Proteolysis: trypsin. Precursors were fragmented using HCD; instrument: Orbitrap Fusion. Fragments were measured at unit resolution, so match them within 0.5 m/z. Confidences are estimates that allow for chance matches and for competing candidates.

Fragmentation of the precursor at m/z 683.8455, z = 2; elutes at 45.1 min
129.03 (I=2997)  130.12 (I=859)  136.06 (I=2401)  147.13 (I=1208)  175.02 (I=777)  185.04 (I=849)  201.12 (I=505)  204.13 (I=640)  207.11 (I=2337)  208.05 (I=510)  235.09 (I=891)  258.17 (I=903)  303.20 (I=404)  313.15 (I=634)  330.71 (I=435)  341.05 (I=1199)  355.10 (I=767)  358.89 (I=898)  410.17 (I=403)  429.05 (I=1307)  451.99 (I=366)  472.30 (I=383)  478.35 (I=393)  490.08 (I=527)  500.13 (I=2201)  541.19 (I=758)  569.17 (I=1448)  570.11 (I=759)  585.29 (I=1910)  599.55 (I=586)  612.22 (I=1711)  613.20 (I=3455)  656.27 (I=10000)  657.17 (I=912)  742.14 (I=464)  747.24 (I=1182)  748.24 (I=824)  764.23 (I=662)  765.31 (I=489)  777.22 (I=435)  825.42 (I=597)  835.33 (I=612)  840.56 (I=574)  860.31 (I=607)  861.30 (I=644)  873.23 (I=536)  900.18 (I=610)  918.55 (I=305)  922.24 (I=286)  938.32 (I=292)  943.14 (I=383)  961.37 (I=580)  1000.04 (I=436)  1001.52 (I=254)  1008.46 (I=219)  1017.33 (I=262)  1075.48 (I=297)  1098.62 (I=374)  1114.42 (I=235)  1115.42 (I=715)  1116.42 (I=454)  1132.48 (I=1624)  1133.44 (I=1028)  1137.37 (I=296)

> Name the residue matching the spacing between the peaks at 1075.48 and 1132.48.
The spacing comes out at 57.00. That corresponds to glycine (G), residue mass 57.02.

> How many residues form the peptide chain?
Length: 12 residues.

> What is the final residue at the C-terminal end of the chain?
Lysine (K).

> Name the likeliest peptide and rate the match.
AYGNTIQELTEK (secure, 99%)

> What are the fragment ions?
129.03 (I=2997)[y1-H2O]  130.12 (I=859)[unassigned]  136.06 (I=2401)[immonium Y]  147.13 (I=1208)[y1]  175.02 (I=777)[unassigned]  185.04 (I=849)[unassigned]  201.12 (I=505)[unassigned]  204.13 (I=640)[unassigned]  207.11 (I=2337)[a2]  208.05 (I=510)[unassigned]  235.09 (I=891)[b2]  258.17 (I=903)[y2-H2O]  303.20 (I=404)[unassigned]  313.15 (I=634)[unassigned]  330.71 (I=435)[unassigned]  341.05 (I=1199)[unassigned]  355.10 (I=767)[unassigned]  358.89 (I=898)[unassigned]  410.17 (I=403)[unassigned]  429.05 (I=1307)[unassigned]  451.99 (I=366)[unassigned]  472.30 (I=383)[unassigned]  478.35 (I=393)[unassigned]  490.08 (I=527)[unassigned]  500.13 (I=2201)[unassigned]  541.19 (I=758)[unassigned]  569.17 (I=1448)[unassigned]  570.11 (I=759)[unassigned]  585.29 (I=1910)[unassigned]  599.55 (I=586)[unassigned]  612.22 (I=1711)[unassigned]  613.20 (I=3455)[unassigned]  656.27 (I=10000)[unassigned]  657.17 (I=912)[unassigned]  742.14 (I=464)[unassigned]  747.24 (I=1182)[y6]  748.24 (I=824)[unassigned]  764.23 (I=662)[unassigned]  765.31 (I=489)[unassigned]  777.22 (I=435)[unassigned]  825.42 (I=597)[unassigned]  835.33 (I=612)[unassigned]  840.56 (I=574)[unassigned]  860.31 (I=607)[unassigned]  861.30 (I=644)[unassigned]  873.23 (I=536)[unassigned]  900.18 (I=610)[unassigned]  918.55 (I=305)[unassigned]  922.24 (I=286)[unassigned]  938.32 (I=292)[unassigned]  943.14 (I=383)[unassigned]  961.37 (I=580)[y8]  1000.04 (I=436)[unassigned]  1001.52 (I=254)[unassigned]  1008.46 (I=219)[unassigned]  1017.33 (I=262)[unassigned]  1075.48 (I=297)[y9]  1098.62 (I=374)[unassigned]  1114.42 (I=235)[y10-H2O]  1115.42 (I=715)[y10-NH3]  1116.42 (I=454)[y10-NH3 isotope]  1132.48 (I=1624)[y10]  1133.44 (I=1028)[y10 isotope]  1137.37 (I=296)[unassigned]

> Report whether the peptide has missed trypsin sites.
Zero.

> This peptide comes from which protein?
Uncharacterized protein LOC108707872 (LOC108707872, A0A8J0UC80), residues 4790 to 4801 (shared; other genes: 1).